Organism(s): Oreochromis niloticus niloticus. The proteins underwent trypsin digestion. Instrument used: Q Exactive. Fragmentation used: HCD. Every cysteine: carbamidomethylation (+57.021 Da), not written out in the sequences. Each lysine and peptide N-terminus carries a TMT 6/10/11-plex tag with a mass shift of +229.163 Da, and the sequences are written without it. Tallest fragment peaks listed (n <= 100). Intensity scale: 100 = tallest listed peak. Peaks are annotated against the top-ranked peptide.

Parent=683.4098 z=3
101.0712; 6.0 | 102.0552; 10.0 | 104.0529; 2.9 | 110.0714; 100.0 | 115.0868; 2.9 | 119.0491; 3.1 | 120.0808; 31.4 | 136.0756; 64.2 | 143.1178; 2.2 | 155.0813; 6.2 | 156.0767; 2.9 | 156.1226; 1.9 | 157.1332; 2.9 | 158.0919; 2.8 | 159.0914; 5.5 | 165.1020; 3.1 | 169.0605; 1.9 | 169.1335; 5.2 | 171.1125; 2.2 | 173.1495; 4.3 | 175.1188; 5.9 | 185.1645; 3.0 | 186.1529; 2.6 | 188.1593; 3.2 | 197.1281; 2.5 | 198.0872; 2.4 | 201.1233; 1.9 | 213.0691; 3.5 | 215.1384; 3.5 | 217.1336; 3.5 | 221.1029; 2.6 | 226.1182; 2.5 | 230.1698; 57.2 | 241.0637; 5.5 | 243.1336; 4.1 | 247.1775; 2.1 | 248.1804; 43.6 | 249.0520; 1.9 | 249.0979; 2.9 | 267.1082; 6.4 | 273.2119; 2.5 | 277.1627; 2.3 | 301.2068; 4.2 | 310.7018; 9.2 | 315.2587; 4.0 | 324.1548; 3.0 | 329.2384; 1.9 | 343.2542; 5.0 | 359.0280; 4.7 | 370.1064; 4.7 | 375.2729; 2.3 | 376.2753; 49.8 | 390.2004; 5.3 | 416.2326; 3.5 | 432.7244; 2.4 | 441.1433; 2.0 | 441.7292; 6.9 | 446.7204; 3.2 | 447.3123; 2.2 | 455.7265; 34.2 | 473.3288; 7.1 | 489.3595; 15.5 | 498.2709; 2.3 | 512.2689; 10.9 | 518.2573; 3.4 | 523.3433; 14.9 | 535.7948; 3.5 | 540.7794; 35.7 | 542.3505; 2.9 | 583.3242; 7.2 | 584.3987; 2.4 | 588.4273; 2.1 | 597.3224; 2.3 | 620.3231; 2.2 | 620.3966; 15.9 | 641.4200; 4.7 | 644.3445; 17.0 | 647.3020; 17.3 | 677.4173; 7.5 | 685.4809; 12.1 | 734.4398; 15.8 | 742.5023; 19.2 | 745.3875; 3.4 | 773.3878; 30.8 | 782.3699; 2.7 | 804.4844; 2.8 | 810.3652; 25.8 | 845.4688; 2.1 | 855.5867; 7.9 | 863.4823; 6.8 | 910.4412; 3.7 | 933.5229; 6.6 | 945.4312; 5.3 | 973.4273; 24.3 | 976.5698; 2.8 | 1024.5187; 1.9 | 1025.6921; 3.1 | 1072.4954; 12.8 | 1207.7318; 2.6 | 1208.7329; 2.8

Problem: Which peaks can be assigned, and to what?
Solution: 102.0552 -> imm E, 110.0714 -> imm H, 230.1698 -> intact tag, 376.2753 -> y1, 416.2326 -> b2, 446.7204 -> b6-H2O(2+), 455.7265 -> b6(2+), 489.3595 -> y2, 512.2689 -> b7(2+), 540.7794 -> b8(2+), 588.4273 -> y3, 597.3224 -> b9(2+), 644.3445 -> b4, 685.4809 -> y4, 742.5023 -> y5, 745.3875 -> a5, 773.3878 -> b5, 855.5867 -> y6, 910.4412 -> b6, 1025.6921 -> y8

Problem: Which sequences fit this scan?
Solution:
  GEIDEHLGILGPVIK [99%]

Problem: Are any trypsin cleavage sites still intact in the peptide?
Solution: Count: 0.

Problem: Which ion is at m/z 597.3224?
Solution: m/z 597.3224 represents b9(2+), namely the first 9 residues (GEIDEHLGI), charge 2+.

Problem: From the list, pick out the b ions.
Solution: b2, b4, b5, b6, b7, b8 and b9.